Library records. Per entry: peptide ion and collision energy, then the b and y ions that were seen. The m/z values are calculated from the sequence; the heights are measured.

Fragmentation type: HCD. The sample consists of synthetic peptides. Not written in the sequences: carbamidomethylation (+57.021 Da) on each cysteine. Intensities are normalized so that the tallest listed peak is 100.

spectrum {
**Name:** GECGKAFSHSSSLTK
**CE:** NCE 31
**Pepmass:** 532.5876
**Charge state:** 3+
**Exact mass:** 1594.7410
#m/z,相対強度 (%),帰属
147.113,28,y1
187.071,25,b2
248.160,16,y2
347.102,11,b3
380.203,17,y7^2
487.711,16,b9^2
497.254,5,y9^2
532.772,100,y10^2
535.309,8,y5
596.820,7,y11^2
618.259,8,b12^2
622.341,29,y6
625.330,35,y12^2
705.346,64,y13^2
725.325,8,b14^2
837.356,8,b8
846.432,6,y8
}

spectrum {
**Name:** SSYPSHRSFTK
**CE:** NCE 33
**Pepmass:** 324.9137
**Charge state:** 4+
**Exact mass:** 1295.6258
#m/z,相対強度 (%),帰属
147.113,81,y1
175.071,17,b2
248.160,25,y2
320.507,10,y8^3
388.214,29,y6^2
431.730,81,y7^2
480.257,75,y8^2
482.261,12,y4
638.362,25,y5
775.421,43,y6
862.453,100,y7
}

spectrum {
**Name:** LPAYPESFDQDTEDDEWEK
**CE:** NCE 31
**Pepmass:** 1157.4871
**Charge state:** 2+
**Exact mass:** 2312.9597
#m/z,相対強度 (%),帰属
147.113,12,y1
211.144,38,b2
276.155,17,y2
282.181,100,b3
445.245,65,b4
462.235,26,y3
542.297,2,b5
591.277,19,y4
671.340,9,b6
705.271,2,y11^2
706.304,23,y5
758.372,2,b7
821.331,14,y6
822.321,9,y13^2
905.440,2,b8
935.369,44,y15^2
950.374,9,y7
1016.900,21,y16^2
1020.467,8,b9
1051.422,25,y8
1052.419,14,y17^2
1100.945,15,y18^2
1148.526,5,b10
1166.448,14,y9
1263.553,5,b11
1294.507,10,y10
1409.534,13,y11
1556.602,7,y12
1643.634,6,y13
1869.730,10,y15
}

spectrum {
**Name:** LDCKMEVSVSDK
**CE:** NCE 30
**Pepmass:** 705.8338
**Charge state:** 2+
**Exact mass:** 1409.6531
#m/z,相対強度 (%),帰属
147.113,31,y1
229.118,5,b2
262.140,17,y2
349.172,40,y3
389.149,18,b3
511.763,6,y9^2
535.272,25,y5
591.778,100,y10^2
634.341,18,y6
648.284,14,b5
649.292,43,y11^2
763.383,34,y7
777.327,6,b6
876.395,7,b7
894.424,67,y8
963.427,7,b8
1022.519,21,y9
1264.555,5,b11
}

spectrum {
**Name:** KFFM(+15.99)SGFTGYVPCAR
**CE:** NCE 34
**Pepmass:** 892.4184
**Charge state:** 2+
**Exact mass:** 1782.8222
#m/z,相対強度 (%),帰属
175.119,24,y1
276.171,10,b2
423.239,11,b3
503.239,100,y4
602.308,22,y5
657.307,4,b5
765.371,14,y6
822.393,50,y7
923.440,56,y8
1019.466,4,b9
1070.509,30,y9
1127.530,61,y10
1182.529,4,b10
1214.562,78,y11
1281.597,4,b11
1361.598,7,y12
1508.666,10,y13
1655.734,5,y14
}

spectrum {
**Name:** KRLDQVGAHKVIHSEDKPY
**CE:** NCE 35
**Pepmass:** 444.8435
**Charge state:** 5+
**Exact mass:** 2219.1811
#m/z,相対強度 (%),帰属
182.081,7,y1
257.161,18,b4^2
279.134,100,y2
285.203,2,b2
290.171,4,b8^3
321.190,5,b5^2
335.858,1,b9^3
369.669,4,y6^2
370.724,3,b6^2
378.556,2,b10^3
398.287,4,b3
399.235,2,b7^2
405.884,2,y10^3
407.229,10,y3
434.754,4,b8^2
438.198,12,y7^2
451.570,14,y11^3
475.249,5,y12^3
494.256,26,y13^3
503.283,8,b9^2
513.314,16,b4
522.256,16,y4
527.279,14,y14^3
544.275,9,y9^2
566.985,1,b15^3
567.331,7,b10^2
605.327,9,b16^3
608.322,15,y10^2
641.373,7,b5
651.298,6,y5
676.852,4,y11^2
738.330,15,y6
740.881,3,y13^2
797.463,2,b7
868.500,3,b8
875.389,4,y7
}

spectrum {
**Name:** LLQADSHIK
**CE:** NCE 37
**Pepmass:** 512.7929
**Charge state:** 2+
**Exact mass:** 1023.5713
#m/z,相対強度 (%),帰属
147.113,30,y1
227.175,45,b2
242.648,4,y4^2
260.197,28,y2
300.161,5,y5^2
335.680,3,y6^2
355.234,8,b3
397.256,34,y3
399.709,4,y7^2
426.271,1,b4
439.740,1,b8^2
456.251,4,y8^2
484.288,78,y4
599.315,37,y5
628.330,1,b6
670.352,100,y6
765.389,7,b7
798.410,61,y7
911.495,18,y8
}

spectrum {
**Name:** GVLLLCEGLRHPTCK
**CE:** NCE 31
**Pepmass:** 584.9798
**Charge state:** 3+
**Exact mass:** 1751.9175
#m/z,相対強度 (%),帰属
147.113,61,y1
157.097,22,b2
270.181,34,b3
307.143,9,y2
383.265,4,b4
484.758,5,y8^2
505.244,13,y4
549.280,9,y9^2
629.295,39,y10^2
642.303,4,y5
685.837,100,y11^2
742.379,77,y12^2
798.404,5,y6
798.921,60,y13^2
968.509,4,y8
1097.552,4,y9
}

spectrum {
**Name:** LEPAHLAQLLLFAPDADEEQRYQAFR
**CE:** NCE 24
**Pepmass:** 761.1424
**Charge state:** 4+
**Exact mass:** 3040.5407
#m/z,相対強度 (%),帰属
175.119,2,y1
243.134,9,b2
322.187,1,y2
430.735,6,b8^2
484.757,1,y7^2
487.277,22,b9^2
542.250,20,y13^3
543.819,30,b10^2
548.283,1,b5
549.278,1,y8^2
565.929,5,y14^3
600.361,19,b11^2
613.799,4,y9^2
614.952,1,y15^3
652.646,1,y16^3
661.367,1,b6
671.313,2,y10^2
673.895,7,b12^2
684.346,1,y5
690.341,1,y17^3
706.831,8,y11^2
709.414,5,b13^2
732.404,3,b7
764.345,3,y12^2
794.401,1,y20^3
812.871,100,y13^2
848.390,31,y14^2
860.462,7,b8
921.924,55,y15^2
933.812,8,y24^3
956.484,1,b25^3
968.506,1,y7
973.547,12,b9
978.466,25,y16^2
1035.008,4,y17^2
1086.631,10,b10
1091.550,1,y18^2
1199.715,4,b11
1346.783,1,b12
1417.820,2,b13
}

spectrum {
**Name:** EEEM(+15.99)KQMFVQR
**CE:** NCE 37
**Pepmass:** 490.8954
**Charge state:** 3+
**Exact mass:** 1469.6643
#m/z,相対強度 (%),帰属
175.119,53,y1
201.627,1,y3^2
259.092,5,b2
275.161,2,y4^2
303.178,66,y2
402.246,89,y3
468.758,5,y7^2
542.276,8,y8^2
549.314,100,y4
606.797,1,y9^2
671.318,1,y10^2
680.355,32,y5
808.413,16,y6
936.508,5,y7
}

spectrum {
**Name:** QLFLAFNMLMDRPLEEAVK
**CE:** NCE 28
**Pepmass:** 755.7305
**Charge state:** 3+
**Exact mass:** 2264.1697
#m/z,相対強度 (%),帰属
147.113,11,y1
242.150,24,b2
246.181,5,y2
317.218,5,y3
389.218,17,b3
393.224,1,y7^2
446.261,6,y4
471.274,4,y8^2
502.302,3,b4
528.788,1,y9^2
573.340,2,b5
575.304,1,y5
594.308,4,y10^2
650.850,4,y11^2
716.370,6,y12^2
773.392,23,y13^2
785.440,3,y7
846.926,73,y14^2
882.445,100,y15^2
938.987,43,y16^2
941.541,5,y8
1012.521,70,y17^2
1056.568,1,y9
1060.039,1,b18^2
1069.063,5,y18^2
1187.609,2,y10
}

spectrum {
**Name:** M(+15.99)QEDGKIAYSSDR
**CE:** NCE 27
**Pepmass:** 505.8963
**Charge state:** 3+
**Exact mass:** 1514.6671
#m/z,相対強度 (%),帰属
175.119,17,y1
232.609,5,y4^2
276.101,20,b2
314.140,11,y5^2
353.147,7,b6^2
377.178,15,y3
405.144,9,b3
406.201,3,y7^2
409.689,9,b7^2
445.208,17,b8^2
464.210,78,y4
498.759,31,y9^2
520.171,12,b4
526.740,4,b9^2
556.273,40,y10^2
570.255,2,b10^2
577.192,7,b5
620.794,76,y11^2
627.273,100,y5
671.285,3,b12^2
684.823,13,y12^2
698.310,84,y6
705.287,21,b6
811.394,23,y7
818.371,6,b7
889.408,5,b8
}

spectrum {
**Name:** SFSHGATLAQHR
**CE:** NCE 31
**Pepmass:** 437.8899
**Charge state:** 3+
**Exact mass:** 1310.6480
#m/z,相対強度 (%),帰属
156.593,5,y2^2
175.119,31,y1
220.622,2,y3^2
235.108,14,b2
256.140,16,y4^2
312.178,35,y2
312.682,8,y5^2
344.656,1,b7^2
363.206,4,y6^2
398.725,1,y7^2
427.236,8,y8^2
440.236,59,y3
459.199,6,b4
495.765,25,y9^2
511.274,100,y4
516.220,5,b5
539.281,20,y10^2
587.257,17,b6
612.815,2,y11^2
624.358,23,y5
688.305,34,b7
725.405,14,y6
796.442,10,y7
801.389,9,b8
853.464,42,y8
872.426,4,b9
}

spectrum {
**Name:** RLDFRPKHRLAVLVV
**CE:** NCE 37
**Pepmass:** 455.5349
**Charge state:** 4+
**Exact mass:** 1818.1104
#m/z,相対強度 (%),帰属
118.086,58,y1
217.155,7,y2
270.192,3,b2
344.698,17,b5^2
385.219,100,b3
402.904,4,b9^3
440.598,3,b10^3
464.277,27,b11^3
497.300,56,b12^3
525.801,13,b8^2
532.288,7,b4
534.995,41,b13^3
568.018,5,b14^3
695.913,6,b11^2
745.447,15,b12^2
801.989,7,b13^2
1050.596,4,b8
}